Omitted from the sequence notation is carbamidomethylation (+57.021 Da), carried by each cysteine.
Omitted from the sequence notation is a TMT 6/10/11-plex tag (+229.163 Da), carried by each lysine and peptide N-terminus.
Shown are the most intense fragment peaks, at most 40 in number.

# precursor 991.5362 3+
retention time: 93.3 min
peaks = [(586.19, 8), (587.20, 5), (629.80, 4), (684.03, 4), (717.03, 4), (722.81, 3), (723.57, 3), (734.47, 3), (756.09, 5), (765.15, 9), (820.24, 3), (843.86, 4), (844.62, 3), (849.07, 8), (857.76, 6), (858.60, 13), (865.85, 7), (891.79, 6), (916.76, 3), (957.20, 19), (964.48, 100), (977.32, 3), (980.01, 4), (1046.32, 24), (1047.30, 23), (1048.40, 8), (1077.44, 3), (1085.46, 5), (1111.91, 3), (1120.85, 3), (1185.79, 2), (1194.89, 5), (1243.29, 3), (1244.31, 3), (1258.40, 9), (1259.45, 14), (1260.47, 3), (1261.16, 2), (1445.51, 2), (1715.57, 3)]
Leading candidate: RLEVTWQTPSTWPDPESFPLK (highly likely)
Modifications: only the fixed ones
Monoisotopic mass: 2971.5849 Da
Mass error: +0.6 ppm
Bonds covered: 7 of 20
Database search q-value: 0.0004
Protein: Ciliary neurotrophic factor receptor subunit alpha (Cntfr, O88507)
Residues: 221-241
Taxon: Mus musculus
Peak assignments: y3 586.19 | y9^2+ 629.80 | y10^2+ 722.81 | b11^2+ 765.15 | y5 820.24 | b12^2+ 857.76 | b14^2+ 964.48 | y15^2+ 980.01 | y7 1046.32 | b8 1243.29 | y9 1258.40

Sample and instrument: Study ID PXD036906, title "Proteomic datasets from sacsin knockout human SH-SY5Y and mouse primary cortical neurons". The sample under study is from Mus musculus. The study asks how loss of sacsin, the protein mutated in the inherited cerebellar ataxia ARSACS, causes cellular deficits. Sacsin knockout and wild type human SH-SY5Y cells and mouse primary cortical neurons were profiled by proteome, phosphoproteome, kinome and surfaceome analyses. The single run here is a TMT-multiplexed primary neuron proteome search result that combines both genotypes. Digestion: trypsin. Fragmentation technique: CID. Fragments were measured at unit resolution, so match them within 0.5 m/z.